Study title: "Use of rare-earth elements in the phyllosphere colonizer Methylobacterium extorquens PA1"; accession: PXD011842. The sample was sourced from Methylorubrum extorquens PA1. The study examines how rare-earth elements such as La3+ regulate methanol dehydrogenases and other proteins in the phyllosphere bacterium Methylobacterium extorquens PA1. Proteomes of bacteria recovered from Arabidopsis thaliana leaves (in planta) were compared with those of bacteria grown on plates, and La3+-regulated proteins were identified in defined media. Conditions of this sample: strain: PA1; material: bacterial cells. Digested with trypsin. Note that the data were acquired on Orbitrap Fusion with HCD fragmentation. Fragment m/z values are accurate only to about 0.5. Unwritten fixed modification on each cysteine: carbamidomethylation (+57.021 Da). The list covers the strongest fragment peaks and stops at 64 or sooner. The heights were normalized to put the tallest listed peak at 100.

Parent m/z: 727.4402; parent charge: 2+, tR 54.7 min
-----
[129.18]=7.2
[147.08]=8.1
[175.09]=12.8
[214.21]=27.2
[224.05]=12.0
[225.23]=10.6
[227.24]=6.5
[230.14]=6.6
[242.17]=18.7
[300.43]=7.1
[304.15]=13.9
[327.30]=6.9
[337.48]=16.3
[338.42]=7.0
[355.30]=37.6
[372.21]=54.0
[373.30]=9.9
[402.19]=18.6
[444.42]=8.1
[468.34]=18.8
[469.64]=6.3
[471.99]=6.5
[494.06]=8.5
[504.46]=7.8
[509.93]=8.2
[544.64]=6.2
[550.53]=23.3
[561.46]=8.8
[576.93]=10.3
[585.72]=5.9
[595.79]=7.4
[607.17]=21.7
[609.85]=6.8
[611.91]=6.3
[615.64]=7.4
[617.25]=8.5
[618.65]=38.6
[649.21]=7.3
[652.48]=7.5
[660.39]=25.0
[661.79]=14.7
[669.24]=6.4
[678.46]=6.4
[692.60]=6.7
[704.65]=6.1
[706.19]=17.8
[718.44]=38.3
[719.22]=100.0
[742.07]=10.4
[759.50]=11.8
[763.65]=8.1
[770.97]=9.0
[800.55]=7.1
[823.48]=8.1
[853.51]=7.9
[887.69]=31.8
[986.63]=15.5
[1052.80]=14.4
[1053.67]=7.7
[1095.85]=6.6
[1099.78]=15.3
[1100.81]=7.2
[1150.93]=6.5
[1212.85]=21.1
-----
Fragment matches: y1 175.09 | y2 304.15 | y4 561.46 | y5 660.39 | y6 759.50 | y7 887.69 | y7++ 444.42 | y8 986.63 | y8++ 494.06 | y9 1099.78 | y10 1212.85 | y10++ 607.17 | b2 242.17 | b3 355.30 | b4 468.34 | b10 1150.93 | b2-H2O 224.05 | b6-NH3 678.46 | a2 214.21 | a3 327.30 | y9++ or b5-NH3 550.53 | prec-H2O++ 718.44 | y9 iso1 1100.81
First choice: QIILVQVVKEER
Reliability: 99%
Alternatives: none found
Modifications: none; Elemental formula: C65H116N18O19; Monoisotopic mass: 1452.8664 Da; Error: -0.4 ppm; Cleavages seen: 9 of 11; Source protein: Ribonuclease E (rne, A0AAX3WBP7); Organism: Methylorubrum extorquens; Observed mass: 1452.866 Da; Stretches of unproven order: Q1-I2, K9-E10